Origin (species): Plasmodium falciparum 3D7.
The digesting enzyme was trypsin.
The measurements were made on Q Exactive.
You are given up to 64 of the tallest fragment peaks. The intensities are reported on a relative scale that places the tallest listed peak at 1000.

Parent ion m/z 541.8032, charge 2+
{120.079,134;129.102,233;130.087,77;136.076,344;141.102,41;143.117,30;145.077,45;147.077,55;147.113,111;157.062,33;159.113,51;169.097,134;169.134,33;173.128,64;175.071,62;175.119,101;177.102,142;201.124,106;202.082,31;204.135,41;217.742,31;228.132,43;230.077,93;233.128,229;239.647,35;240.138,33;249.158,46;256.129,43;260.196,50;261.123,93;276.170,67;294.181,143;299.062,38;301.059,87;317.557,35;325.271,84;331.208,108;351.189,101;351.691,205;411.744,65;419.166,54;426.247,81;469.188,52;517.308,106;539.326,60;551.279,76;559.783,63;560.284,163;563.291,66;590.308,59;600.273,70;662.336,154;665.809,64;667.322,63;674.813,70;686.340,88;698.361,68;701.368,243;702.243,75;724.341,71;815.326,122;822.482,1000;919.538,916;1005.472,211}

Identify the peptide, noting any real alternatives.
YPPNLTHIK (confidence 90%)

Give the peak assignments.
y1-H2O+ 129.102 | y1-NH3+ 130.087 | imm Y 136.076 | y1+ 147.113 | a2+ 233.128 | y2+ 260.196 | b2+ 261.123 | y7++ 411.744 | internal PNLTH 563.291 | b6+ 686.340 | y7+ 822.482 | y8+ 919.538

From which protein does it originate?
Nucleoside transporter 1 (NT1, Q8IDM6), residues 292 to 300.

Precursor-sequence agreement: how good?
Computed m/z 541.8033, giving -0.2 ppm error.

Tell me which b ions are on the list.
b2 and b6.